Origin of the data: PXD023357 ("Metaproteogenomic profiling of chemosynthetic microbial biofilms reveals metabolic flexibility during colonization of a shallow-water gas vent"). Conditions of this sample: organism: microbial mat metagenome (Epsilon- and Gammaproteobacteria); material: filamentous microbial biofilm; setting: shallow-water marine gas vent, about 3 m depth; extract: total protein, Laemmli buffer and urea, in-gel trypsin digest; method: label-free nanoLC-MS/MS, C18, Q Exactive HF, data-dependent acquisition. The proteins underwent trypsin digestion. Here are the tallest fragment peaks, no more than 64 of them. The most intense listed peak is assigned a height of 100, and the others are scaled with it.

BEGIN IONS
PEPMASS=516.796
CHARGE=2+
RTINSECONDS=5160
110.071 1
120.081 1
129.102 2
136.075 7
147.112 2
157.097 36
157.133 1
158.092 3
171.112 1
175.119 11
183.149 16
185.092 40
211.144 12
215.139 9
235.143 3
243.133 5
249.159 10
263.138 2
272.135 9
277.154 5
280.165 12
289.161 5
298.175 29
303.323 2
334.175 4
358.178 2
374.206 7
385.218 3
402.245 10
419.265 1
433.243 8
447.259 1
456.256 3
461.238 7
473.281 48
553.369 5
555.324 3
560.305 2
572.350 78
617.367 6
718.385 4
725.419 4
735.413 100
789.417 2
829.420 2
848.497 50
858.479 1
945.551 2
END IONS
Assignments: imm Y (136.075) | a2 (157.097) | y1-NH3 (158.092) | VA internal (171.112) | y1 (175.119) | PL-CO internal (183.149) | b2 (185.092) | PL internal (211.144) | YV-CO internal (235.143) | LY-CO internal (249.159) | YV internal (263.138) | y2-NH3 (272.135) | LY internal (277.154) | b3-H2O (280.165) | y2 (289.161) | b3 (298.175) | YVA internal (334.175) | PLY internal (374.206) | y3-NH3 (385.218) | y3 (402.245) | a4 (433.243) | LYVA internal (447.259) | y4-NH3 (456.256) | b4 (461.238) | y4 (473.281) | y5-NH3 (555.324) | b5 (560.305) | y5 (572.350) | y6-NH3 (718.385) | y6 (735.413) | y7 (848.497) | y8 (945.551)
Putative IDs:
* SPLYVAINR: confident, 99%
Chemical formula: C47H77N13O13 | Explained intensity: 92% | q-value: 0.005 | Observed mass: 1031.577 Da